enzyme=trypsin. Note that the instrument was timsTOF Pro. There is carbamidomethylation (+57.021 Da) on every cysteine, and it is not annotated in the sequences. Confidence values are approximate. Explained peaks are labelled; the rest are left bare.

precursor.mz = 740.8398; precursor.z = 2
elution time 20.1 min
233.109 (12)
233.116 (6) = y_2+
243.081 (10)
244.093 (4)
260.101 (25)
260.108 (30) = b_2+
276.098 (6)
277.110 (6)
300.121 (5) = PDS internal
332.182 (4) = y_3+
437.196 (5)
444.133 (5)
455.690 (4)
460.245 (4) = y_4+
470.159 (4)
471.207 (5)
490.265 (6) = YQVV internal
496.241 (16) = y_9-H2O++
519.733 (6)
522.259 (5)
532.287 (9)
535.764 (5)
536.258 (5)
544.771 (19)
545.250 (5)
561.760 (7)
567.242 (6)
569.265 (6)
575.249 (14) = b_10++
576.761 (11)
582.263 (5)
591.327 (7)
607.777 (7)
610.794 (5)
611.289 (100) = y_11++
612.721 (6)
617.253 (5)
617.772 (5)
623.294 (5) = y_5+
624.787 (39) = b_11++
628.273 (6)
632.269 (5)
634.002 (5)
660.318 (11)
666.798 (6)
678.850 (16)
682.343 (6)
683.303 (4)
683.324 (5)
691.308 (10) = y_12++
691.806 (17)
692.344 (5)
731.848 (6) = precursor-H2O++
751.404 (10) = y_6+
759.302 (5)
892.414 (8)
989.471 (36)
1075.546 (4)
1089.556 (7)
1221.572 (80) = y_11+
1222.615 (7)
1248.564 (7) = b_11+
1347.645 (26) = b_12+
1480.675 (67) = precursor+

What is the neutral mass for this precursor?
In daltons, 1479.665, from (m/z − 1.00728) × 2.

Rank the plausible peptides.
1) VCPDSNGKYQVVD, almost certain, 99%

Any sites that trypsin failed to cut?
1, C-terminal to K8.